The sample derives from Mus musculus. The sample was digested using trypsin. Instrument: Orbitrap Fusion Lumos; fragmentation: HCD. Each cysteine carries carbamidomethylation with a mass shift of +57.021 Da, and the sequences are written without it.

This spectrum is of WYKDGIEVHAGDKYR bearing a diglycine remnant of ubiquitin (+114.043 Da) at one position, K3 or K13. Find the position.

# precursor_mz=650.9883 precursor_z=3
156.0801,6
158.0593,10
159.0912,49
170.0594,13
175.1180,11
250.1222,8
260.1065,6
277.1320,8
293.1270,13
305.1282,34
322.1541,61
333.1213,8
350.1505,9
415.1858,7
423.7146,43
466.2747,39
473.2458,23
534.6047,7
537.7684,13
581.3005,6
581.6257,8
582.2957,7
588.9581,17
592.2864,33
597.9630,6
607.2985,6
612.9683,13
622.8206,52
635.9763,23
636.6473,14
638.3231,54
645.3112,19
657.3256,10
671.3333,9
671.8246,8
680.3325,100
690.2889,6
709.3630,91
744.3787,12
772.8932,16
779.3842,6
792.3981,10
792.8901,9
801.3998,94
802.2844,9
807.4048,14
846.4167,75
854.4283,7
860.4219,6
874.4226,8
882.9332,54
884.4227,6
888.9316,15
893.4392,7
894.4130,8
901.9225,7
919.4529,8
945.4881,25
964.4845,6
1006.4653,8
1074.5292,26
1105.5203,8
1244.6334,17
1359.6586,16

Looking at y12++ at 680.3325, y6+ at 709.3630 and y7+ at 846.4167, the match is with K3, not with K13. The residue carrying it is K3: WYK(+114.04)DGIEVHAGDKYR.

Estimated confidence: 99%
Explained peaks:
159.09	imm. W
175.12	y1+
322.15	a2+
350.15	b2+
423.71	y7++
466.27	y3+
473.25	y8++
534.60	y13+++
537.77	y9++
581.30	y4+
588.96	y14+++
592.29	b3+
622.82	y11++
638.32	y5+
645.31	parent-NH3+++
671.33	y12-H2O++
671.82	y12-NH3++
680.33	y12++
690.29	b4-NH3+
709.36	y6+
792.40	y13-H2O++
792.89	y13-NH3++
801.40	y13++
846.42	y7+
874.42	y14-NH3++
882.93	y14++
945.49	y8+
1006.47	b7+
1074.53	y9+
1105.52	b8+
1244.63	y11+
1359.66	y12+